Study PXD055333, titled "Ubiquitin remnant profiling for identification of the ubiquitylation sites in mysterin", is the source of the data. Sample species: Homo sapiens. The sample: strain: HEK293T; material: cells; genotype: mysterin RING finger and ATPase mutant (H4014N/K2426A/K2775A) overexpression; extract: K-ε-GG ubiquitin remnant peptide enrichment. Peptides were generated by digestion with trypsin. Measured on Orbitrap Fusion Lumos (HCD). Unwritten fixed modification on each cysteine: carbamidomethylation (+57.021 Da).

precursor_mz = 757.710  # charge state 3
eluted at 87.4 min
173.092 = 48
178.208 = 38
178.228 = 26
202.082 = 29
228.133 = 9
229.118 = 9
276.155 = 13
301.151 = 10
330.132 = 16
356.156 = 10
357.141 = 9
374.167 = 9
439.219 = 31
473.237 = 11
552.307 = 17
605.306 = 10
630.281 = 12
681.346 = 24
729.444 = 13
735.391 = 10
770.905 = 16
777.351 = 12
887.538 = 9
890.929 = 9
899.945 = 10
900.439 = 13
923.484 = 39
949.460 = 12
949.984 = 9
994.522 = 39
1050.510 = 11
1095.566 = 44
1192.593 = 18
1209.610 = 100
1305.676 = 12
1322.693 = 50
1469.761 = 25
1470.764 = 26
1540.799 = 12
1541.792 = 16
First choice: TASNVEEAFINTAK[GG]EIYEK
Posterior probability: 99%
Molecular formula: C99H155N25O36 | Intensity explained: 82% | Backbone bonds with an ion: 14 of 18 | Species: Homo sapiens | Order not fixed by the main ion series: T1-A2, S3-N4, E18-K19
Marked peaks:
173.09  b2
202.08  internal SN
228.13  internal IN
229.12  internal VE
276.16  y2
301.15  internal SNV
330.13  internal EEA
356.16  b4-H2O
357.14  b4-NH3
374.17  b4
439.22  y3
473.24  b5
552.31  y4
605.31  y9++
681.35  y5
735.39  y11++
770.91  y12++
899.95  y14++
900.44  y14++ M+1
923.48  y6
994.52  y7
1095.57  y8
1192.59  y9-NH3
1209.61  y9
1305.68  y10-NH3
1322.69  y10
1469.76  y11
1470.76  y11 M+1
1540.80  y12
1541.79  y12 M+1